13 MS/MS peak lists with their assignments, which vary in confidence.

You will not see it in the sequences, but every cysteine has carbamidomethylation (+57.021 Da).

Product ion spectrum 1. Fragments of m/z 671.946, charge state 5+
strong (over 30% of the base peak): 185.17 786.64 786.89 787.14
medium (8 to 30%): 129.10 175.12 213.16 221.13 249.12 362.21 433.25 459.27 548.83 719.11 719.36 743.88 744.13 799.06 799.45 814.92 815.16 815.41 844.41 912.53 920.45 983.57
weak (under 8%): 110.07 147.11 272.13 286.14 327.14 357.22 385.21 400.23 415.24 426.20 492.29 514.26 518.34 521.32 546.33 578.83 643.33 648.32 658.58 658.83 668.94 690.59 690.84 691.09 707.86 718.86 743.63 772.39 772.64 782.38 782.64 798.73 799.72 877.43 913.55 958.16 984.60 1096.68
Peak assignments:
- immonium H, 110.07
- y1, 175.12
- a2, 185.17
- b2, 213.16
- a4, 357.22
- b4, 385.21
- y10^2, 643.33
- y15^3, 648.32
- y11^2, 707.86
- y19^3, 798.73
- y20^3, 844.41
- y21^3, 877.43
- y22^3, 920.45
Candidates: {"VLGDVIEVHGKHEERQDEHGFISREFHR": "probable"}
Mods: none

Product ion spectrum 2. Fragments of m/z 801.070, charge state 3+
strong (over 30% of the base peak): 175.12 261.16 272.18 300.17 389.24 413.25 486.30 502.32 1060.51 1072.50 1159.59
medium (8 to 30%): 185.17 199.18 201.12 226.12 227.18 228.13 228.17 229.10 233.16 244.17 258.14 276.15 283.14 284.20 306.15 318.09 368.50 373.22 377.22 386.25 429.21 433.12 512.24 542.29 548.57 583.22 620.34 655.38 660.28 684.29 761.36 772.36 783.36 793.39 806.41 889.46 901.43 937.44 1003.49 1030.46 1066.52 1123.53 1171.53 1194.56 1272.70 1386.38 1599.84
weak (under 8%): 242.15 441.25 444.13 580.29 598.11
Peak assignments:
- y1, 175.12
- int. DSD, 318.09
- y3, 373.22
- int. DSDD, 433.12
- int. PMVL, 441.25
- y4, 486.30
- y10^2, 580.29
- y6, 761.36
- y7, 889.46
- y8, 1003.49
- b9, 1030.46
- y9, 1060.51
- y10, 1159.59
- y11, 1272.70
- y14, 1599.84
Candidates: {"(carb)-VKDSDDVPMVLVGNKCDLPTR": "secure"}
Mods: carbamylation on the N-terminus

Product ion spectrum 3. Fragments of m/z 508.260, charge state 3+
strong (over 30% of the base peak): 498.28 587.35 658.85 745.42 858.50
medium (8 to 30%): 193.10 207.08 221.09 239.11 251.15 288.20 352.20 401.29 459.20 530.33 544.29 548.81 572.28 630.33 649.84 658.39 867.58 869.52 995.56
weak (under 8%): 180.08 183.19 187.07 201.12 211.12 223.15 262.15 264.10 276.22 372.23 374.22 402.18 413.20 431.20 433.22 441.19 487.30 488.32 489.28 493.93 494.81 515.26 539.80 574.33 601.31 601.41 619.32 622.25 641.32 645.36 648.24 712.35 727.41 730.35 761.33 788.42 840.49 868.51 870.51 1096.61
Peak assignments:
- int. GE, 187.07
- int. GY-CO, 193.10
- int. LS, 201.12
- b1, 207.08
- int. TH-CO, 211.12
- int. GY, 221.09
- int. HL-CO, 223.15
- int. TH, 239.11
- int. HL, 251.15
- b2, 264.10
- y2, 288.20
- int. THL, 352.20
- y3, 401.29
- int. YTH, 402.18
- int. GYTH, 459.20
- y9-H2O^2, 489.28
- y9^2, 498.28
- int. YTHL, 515.26
- y4, 530.33
- y10-H2O^2, 539.80
- y10^2, 548.81
- y5, 587.35
- y11^2, 630.33
- y12-H2O^2, 649.84
- y6, 658.39
- y12^2, 658.85
- y7-H2O, 727.41
- y7, 745.42
- y8-H2O, 840.49
- y8, 858.50
- y9, 995.56
- y10, 1096.61
Candidates: {"(carb)-YGYTHLSAGELLR": "secure"}
Mods: carbamylation on the N-terminus

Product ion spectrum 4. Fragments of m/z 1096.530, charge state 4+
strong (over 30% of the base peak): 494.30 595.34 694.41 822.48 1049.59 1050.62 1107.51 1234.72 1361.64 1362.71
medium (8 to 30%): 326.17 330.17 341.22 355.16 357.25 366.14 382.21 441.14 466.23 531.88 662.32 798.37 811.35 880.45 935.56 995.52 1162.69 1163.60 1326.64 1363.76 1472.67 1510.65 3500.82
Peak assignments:
- b3, 330.17
- y4, 494.30
- y5, 595.34
- y6, 694.41
- y7, 822.48
- y8, 935.56
- y9, 1049.59
- y10, 1162.69
- b28^2, 1510.65
Candidates: {"SEIETQTEGSTEKENDEEKGPETVGSEVEALNLQVTSLFK as its M+1 isotope": "uncertain"}

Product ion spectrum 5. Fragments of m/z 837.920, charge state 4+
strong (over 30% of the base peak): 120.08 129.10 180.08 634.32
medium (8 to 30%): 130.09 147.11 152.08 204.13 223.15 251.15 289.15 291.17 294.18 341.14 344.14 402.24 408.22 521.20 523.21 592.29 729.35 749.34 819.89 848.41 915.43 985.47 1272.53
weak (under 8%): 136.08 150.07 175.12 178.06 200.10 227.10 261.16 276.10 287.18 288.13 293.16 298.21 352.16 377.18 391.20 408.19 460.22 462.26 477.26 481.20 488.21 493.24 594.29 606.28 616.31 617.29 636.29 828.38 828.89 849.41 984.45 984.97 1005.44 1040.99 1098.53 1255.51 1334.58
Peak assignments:
- immonium F, 120.08
- y1-H2O, 129.10
- y1-NH3, 130.09
- y1, 147.11
- a1, 152.08
- b1, 180.08
- int. AQ, 200.10
- int. LH-CO, 223.15
- int. PE, 227.10
- int. LH, 251.15
- b2, 293.16
- y2, 294.18
- int. PEN, 341.14
- int. LDD, 344.14
- int. HVD, 352.16
- int. GTFA, 377.18
- y3-NH3, 391.20
- b3, 408.19
- y3, 408.22
- int. PENF, 488.21
- y8^2, 493.24
- b4, 523.21
- y5-H2O, 616.31
- y5-NH3, 617.29
- y5, 634.32
- y6, 749.34
- y13^2, 819.89
- y7, 848.41
- y8, 985.47
Candidates: {"(ac)-HLDDLKGTFAQLSELHCDKLHVDPENFK": "probable"}
Mods: acetylation on the N-terminus

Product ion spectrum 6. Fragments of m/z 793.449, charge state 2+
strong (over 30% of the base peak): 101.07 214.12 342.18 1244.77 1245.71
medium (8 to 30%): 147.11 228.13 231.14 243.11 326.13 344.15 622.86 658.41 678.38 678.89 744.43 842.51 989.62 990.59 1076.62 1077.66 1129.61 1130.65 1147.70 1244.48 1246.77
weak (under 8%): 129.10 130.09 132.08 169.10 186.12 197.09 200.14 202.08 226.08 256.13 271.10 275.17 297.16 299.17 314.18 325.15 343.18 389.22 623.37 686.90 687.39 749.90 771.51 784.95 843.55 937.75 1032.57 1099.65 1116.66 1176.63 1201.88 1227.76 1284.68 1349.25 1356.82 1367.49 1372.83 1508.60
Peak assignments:
- immonium Q, 101.07
- y1-H2O, 129.10
- y1-NH3, 130.09
- y1, 147.11
- a2, 186.12
- b2-NH3, 197.09
- y2-H2O, 200.14
- b2, 214.12
- int. NGA, 243.11
- int. PAS, 256.13
- y3, 275.17
- int. QPA, 297.16
- a3, 314.18
- b3-NH3, 325.15
- b3, 342.18
- y4, 389.22
- y12^2, 622.86
- y13-NH3^2, 678.38
- y13^2, 686.90
- y8, 842.51
- y10, 1076.62
Candidates: {"VNQPASFAIRLNGAK": "probable"}
Mods: none

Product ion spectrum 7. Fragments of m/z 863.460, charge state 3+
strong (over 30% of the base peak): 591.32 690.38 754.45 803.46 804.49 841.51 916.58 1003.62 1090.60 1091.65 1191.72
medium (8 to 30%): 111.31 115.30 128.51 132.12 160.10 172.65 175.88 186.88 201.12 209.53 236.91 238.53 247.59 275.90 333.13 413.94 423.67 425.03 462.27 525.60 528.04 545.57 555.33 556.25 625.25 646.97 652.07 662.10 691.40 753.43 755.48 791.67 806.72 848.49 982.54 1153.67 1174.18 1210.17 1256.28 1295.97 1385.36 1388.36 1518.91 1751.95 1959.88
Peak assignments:
- b2, 201.12
- y4, 462.27
- y5, 591.32
- y6, 690.38
- b7, 754.45
- y7, 803.46
- y10, 1090.60
Candidates: {"VTGQRLVSPGSANETSSILVESVTR as its M+1 isotope": "probable"}
Mods: none

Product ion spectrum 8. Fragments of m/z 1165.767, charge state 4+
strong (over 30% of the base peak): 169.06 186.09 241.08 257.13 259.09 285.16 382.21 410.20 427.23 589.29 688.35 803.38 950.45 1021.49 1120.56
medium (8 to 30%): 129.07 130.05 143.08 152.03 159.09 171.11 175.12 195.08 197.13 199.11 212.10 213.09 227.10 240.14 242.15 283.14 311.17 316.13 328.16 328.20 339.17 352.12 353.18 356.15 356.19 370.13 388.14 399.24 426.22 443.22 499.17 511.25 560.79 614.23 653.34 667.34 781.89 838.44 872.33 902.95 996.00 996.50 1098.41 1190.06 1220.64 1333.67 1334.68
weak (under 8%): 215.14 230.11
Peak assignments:
- int. AA, 143.08
- immonium W, 159.09
- b2-NH3, 169.06
- int. VA, 171.11
- y1, 175.12
- b2, 186.09
- int. LT-H2O, 197.13
- int. PE-CO, 199.11
- int. TQ-H2O, 212.10
- int. LT, 215.14
- int. PE, 227.10
- int. TQ, 230.11
- int. AAP, 240.14
- int. EE-H2O, 241.08
- int. VAA, 242.15
- int. EE, 259.09
- b3, 285.16
- int. EW, 316.13
- a4, 328.20
- b4-NH3, 339.17
- int. EPE, 356.15
- b4, 356.19
- int. EEE-H2O, 370.13
- int. EEE, 388.14
- a5, 399.24
- b5-NH3, 410.20
- y3, 426.22
- b5, 427.23
- int. TQNV, 443.22
- y8^2, 511.25
- y9^2, 560.79
- y4, 589.29
- int. PEEEE, 614.23
- b7, 653.34
- y11^2, 667.34
- y5, 688.35
- y13^2, 781.89
- y6, 803.38
- y14^2, 838.44
- y15^2, 902.95
- y7, 950.45
- y16^2, 996.00
- y16^2 isotope, 996.50
- y8, 1021.49
- y9, 1120.56
- y11, 1333.67
- y11 isotope, 1334.68
Candidates: {"GQVAAPEPEEEEEELEEEEEEEEWELTQNVVAFDVYNHR": "probable"}
Mods: none

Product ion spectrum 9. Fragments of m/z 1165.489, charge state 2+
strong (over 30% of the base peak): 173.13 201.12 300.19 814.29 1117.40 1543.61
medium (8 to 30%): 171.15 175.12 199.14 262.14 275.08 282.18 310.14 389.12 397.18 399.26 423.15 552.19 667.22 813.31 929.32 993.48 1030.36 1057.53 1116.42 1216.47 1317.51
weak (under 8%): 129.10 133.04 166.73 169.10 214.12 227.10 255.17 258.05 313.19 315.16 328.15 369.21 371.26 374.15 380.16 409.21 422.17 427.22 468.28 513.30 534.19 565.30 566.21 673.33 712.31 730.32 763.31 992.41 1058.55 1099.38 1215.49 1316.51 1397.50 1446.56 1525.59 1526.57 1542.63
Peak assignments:
- y1-H2O, 129.10
- immonium C(cam), 133.04
- a2, 173.13
- b2, 201.12
- y2, 262.14
- b3-H2O, 282.18
- b3, 300.19
- int. PET-H2O, 310.14
- int. VVN, 313.19
- int. PET, 328.15
- a4, 371.26
- int. VNC, 374.15
- b4, 399.26
- y3, 422.17
- int. PETV, 427.22
- b5, 513.30
- y4-NH3, 534.19
- b6, 673.33
- y13-NH3^2, 763.31
- y6, 813.31
- y9-NH3, 1099.38
- y9, 1116.42
- y10, 1215.49
- y11, 1316.51
- y13-NH3, 1525.59
- y13, 1542.63
Candidates: {"TVVVNCN(deam)PETVSTDFDECDK": "probable"}
Mods: deamidation on N7

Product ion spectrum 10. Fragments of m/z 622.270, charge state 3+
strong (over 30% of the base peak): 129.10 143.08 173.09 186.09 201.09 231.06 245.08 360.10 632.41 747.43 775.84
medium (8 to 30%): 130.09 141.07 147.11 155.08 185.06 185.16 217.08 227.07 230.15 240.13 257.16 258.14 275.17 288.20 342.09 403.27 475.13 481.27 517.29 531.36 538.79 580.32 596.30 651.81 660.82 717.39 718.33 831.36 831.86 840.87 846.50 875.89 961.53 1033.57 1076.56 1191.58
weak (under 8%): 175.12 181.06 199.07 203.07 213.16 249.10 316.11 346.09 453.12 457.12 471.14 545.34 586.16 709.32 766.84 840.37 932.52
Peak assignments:
- y1-H2O, 129.10
- y1-NH3, 130.09
- y1, 147.11
- int. AE-CO, 173.09
- b2, 186.09
- int. DT-H2O, 199.07
- int. AE, 201.09
- int. DD-CO, 203.07
- int. DT, 217.08
- int. ED-H2O, 227.07
- int. TK, 230.15
- int. DD, 231.06
- int. ED, 245.08
- y2-H2O, 257.16
- y2-NH3, 258.14
- y2, 275.17
- int. AED, 316.11
- int. EDD-H2O, 342.09
- int. DDD, 346.09
- int. EDD, 360.10
- y3, 403.27
- int. DDED, 475.13
- y8^2, 481.27
- y4, 531.36
- y9^2, 538.79
- y10^2, 596.30
- y5, 632.41
- y11-H2O^2, 651.81
- y11^2, 660.82
- y12-H2O^2, 709.32
- y12^2, 718.33
- y6, 747.43
- y13-H2O^2, 766.84
- y13^2, 775.84
- y14-H2O^2, 831.36
- y14-NH3^2, 831.86
- y14^2, 840.37
- y14^2 isotope, 840.87
- y7, 846.50
- y15^2, 875.89
- y8, 961.53
- y9, 1076.56
- y10, 1191.58
Candidates: {"(carb)-AAEDDEDDDVDTKKQK": "probable"}
Mods: carbamylation on the N-terminus

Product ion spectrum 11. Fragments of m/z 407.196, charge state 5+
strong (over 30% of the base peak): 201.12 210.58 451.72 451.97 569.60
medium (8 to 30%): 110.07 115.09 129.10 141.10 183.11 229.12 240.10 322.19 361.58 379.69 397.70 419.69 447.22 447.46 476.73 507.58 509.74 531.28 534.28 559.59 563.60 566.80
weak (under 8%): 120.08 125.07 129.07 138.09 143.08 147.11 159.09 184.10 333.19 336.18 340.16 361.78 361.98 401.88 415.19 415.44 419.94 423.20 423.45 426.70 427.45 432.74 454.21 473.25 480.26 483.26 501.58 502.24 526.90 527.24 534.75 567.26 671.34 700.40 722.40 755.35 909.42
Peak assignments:
- immonium H, 110.07
- y1-H2O, 129.10
- y1, 147.11
- immonium W, 159.09
- a2, 201.12
- b2, 229.12
- y5^2, 336.18
- y15^5, 361.58
- y15^5 isotope, 361.78
- y15^5 2nd isotope, 361.98
- y6^2, 379.69
- y11^3, 423.20
- y8^2, 476.73
- y13^3, 507.58
- y4, 534.28
- y14^3, 569.60
- y5, 671.34
Candidates: {"DLPWRPAEDGHSHACRK": "secure"}
Mods: only the fixed ones

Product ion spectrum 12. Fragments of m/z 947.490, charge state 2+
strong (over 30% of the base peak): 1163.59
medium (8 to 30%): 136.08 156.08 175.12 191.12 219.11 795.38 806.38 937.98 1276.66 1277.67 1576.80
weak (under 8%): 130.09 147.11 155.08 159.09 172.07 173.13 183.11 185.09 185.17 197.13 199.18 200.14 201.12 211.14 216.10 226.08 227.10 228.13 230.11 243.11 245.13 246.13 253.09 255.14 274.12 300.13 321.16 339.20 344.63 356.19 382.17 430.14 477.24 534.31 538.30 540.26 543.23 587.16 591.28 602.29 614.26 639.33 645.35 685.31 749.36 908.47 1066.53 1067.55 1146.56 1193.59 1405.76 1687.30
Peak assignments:
- immonium Y, 136.08
- int. GN, 172.07
- y1, 175.12
- a2, 191.12
- int. LP, 211.14
- b2, 219.11
- int. NQ, 243.11
- int. PF, 245.13
- int. GNQ, 300.13
- y2-NH3, 321.16
- int. QLP, 339.20
- int. NQL, 356.19
- y4, 602.29
- y5, 749.36
- y6, 806.38
- prec-H2O^2, 937.98
- y8, 1066.53
- y9-NH3, 1146.56
- y9, 1163.59
- y10, 1276.66
- y10 isotope, 1277.67
Candidates: {"AFVGNQLPFIGFTYYR as its M+1 isotope": "probable"}
Mods: none

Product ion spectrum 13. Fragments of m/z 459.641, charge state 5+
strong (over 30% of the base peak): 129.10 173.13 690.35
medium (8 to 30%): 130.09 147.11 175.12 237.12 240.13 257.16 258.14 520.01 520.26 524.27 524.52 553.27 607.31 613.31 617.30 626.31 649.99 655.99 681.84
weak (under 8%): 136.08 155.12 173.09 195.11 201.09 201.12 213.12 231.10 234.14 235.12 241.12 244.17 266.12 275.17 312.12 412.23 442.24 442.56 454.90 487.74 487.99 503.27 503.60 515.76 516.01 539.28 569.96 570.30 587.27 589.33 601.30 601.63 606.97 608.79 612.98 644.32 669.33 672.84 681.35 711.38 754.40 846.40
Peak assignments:
- y1-H2O, 129.10
- y1-NH3, 130.09
- y1, 147.11
- a2, 173.13
- b2, 201.12
- y2-H2O, 257.16
- y2-NH3, 258.14
- y2, 275.17
- y3, 412.23
- y12^3, 503.27
- y12^3 isotope, 503.60
- y14^3, 569.96
- y14^3 isotope, 570.30
- y15^3, 612.98
- y15^3 isotope, 613.31
- y16^3, 655.99
- y5, 669.33
- y11-H2O^2, 681.35
- y11-NH3^2, 681.84
- y11^2, 690.35
- int. PEREAK, 711.38
- y12^2, 754.40
Candidates: {"TVKEEAEKPEREAKEQHQK": "secure"}
Mods: none

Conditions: Source organism: Homo sapiens. Peptides were generated by digestion with trypsin. Fragmentation = HCD.